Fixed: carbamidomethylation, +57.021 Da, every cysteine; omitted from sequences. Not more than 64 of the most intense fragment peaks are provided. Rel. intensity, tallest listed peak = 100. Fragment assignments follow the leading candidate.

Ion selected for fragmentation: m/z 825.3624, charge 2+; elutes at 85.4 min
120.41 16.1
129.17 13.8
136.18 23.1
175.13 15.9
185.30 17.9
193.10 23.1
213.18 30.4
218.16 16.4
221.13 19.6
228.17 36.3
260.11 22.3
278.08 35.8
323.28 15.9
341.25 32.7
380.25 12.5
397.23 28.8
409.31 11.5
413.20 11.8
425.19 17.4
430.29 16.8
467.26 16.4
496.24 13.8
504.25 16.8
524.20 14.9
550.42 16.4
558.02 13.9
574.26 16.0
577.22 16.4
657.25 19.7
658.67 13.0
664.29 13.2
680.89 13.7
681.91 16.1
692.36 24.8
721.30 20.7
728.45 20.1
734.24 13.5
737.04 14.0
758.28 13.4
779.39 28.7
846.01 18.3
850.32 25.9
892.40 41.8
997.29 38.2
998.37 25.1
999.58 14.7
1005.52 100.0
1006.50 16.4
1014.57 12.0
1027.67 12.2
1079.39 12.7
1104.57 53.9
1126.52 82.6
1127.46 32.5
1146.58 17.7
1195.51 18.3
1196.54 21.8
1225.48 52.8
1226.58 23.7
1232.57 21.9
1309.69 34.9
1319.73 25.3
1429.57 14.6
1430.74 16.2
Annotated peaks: 136.18 (immonium Y), 193.10 (a2), 218.16 (y2), 221.13 (b2), 260.11 (b3-H2O), 278.08 (b3), 397.23 (a4), 425.19 (b4), 496.24 (a5), 524.20 (b5), 721.30 (y6), 850.32 (y7), 997.29 (y8), 998.37 (y8 13C), 1126.52 (y9), 1127.46 (y9 13C), 1225.48 (y10), 1226.58 (y10 13C), 1429.57 (y12), 1430.74 (y12 13C)
Putative peptide: GYGFVEFECDEVAK
Est. probability: 0.99
Modifications: only the fixed ones
Molecular formula: C74H104N16O25S
Calculated monoisotopic mass: 1648.7079 Da
Precursor mass error: +1.4 ppm
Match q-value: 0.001
Stretches of unproven order: G1-Y2, C9-V12, A13-K14

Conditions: Species sampled: Danio rerio. The sample: material: extracellular vesicles. Cleavage enzyme: trypsin. Instrument and fragmentation method: LTQ Orbitrap, HCD. Fragment m/z values are accurate only to about 0.5.